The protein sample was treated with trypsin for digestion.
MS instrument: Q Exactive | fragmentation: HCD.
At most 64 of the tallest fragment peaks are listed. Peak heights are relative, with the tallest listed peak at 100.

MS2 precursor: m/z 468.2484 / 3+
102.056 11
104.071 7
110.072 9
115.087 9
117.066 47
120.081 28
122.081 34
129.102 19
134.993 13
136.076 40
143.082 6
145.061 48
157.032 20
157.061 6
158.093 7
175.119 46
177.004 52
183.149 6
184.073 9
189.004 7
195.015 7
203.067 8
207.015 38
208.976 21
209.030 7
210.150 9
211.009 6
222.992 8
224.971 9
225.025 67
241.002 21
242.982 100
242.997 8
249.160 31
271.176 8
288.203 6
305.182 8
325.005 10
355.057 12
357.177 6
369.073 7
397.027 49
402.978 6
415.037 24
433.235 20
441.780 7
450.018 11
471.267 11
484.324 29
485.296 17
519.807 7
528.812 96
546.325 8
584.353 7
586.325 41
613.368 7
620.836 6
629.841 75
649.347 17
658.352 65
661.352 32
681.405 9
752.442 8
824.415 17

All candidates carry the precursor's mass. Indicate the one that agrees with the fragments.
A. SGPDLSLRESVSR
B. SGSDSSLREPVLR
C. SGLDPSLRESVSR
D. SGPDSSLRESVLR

B
Matched b and y ions per candidate: 4 for A, 11 for B, 4 for C and 5 for D.

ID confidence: 0.99
Annotation:
- y9(2+), 528.812
- y11(2+), 629.841
- y12(2+), 658.352
- b2, 145.061
- a2, 117.066
- y1, 175.119
- y10(2+), 586.325
- y4, 484.324
- y12-H2O(2+), 649.347
- y8(2+), 485.296
- imm. E, 102.056
- y6-NH3, 752.442
- y2-NH3, 271.176
- y5, 613.368
- y1-NH3, 158.093
- y9-H2O(2+), 519.807
- y7(2+), 441.780
- y2, 288.203
- y11-H2O(2+), 620.836